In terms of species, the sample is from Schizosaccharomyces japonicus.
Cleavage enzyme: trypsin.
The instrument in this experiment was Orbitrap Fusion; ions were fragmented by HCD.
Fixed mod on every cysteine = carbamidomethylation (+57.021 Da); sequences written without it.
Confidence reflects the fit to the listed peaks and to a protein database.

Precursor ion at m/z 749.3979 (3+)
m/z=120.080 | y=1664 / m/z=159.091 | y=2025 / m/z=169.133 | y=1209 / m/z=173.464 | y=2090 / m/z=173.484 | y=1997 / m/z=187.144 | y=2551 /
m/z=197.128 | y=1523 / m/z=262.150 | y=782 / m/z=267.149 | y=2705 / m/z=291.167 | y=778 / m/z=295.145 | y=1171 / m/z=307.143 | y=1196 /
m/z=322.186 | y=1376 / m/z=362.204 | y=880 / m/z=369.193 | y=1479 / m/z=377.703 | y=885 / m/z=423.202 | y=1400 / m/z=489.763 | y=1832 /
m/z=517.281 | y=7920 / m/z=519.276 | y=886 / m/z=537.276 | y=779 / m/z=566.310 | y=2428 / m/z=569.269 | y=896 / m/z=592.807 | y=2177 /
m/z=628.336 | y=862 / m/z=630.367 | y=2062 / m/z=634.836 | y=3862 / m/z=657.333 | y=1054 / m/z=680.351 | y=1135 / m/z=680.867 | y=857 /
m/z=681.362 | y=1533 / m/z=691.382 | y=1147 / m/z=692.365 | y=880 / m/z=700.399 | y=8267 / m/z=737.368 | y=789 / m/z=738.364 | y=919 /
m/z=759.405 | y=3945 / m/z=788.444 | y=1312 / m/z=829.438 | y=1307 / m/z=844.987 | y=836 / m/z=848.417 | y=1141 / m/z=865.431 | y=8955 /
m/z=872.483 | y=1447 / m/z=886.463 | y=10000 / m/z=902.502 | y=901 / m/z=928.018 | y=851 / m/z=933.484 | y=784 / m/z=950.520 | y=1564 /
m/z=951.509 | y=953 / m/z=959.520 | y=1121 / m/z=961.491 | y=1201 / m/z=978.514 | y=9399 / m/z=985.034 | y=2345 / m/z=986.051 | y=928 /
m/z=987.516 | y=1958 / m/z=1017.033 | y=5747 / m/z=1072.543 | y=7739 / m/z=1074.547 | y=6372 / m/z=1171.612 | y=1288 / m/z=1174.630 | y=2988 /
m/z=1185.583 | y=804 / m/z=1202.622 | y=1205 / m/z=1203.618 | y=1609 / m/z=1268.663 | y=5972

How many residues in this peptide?
21 amino acid residues.

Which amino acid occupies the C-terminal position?
K, lysine.

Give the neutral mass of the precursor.
Computed: 2245.172 Da. Method: (m/z − 1.00728) × 3.

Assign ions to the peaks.
120.080 (imm F), 159.091 (imm W), 169.133 (PV-CO internal), 197.128 (PV internal), 291.167 (y3), 322.186 (b3), 362.204 (y4), 369.193 (b7++), 489.763 (b9++), 566.310 (b5), 569.269 (PVWGE internal), 634.836 (y12++), 657.333 (PFNGQL internal), 680.351 (b6), 680.867 (b12++), 691.382 (y13++), 700.399 (y7), 737.368 (b7), 829.438 (y8), 848.417 (b8-NH3), 865.431 (b8), 886.463 (y9), 950.520 (a9), 961.491 (b9-NH3), 978.514 (b9), 1072.543 (y10), 1171.612 (y11), 1174.630 (b11), 1268.663 (y12)

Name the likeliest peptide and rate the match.
HALPFNGQLPVWGEPQIAGSK, probability 0.99

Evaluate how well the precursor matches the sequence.
The deviation from the calculated m/z of 749.3954 is +3.3 ppm.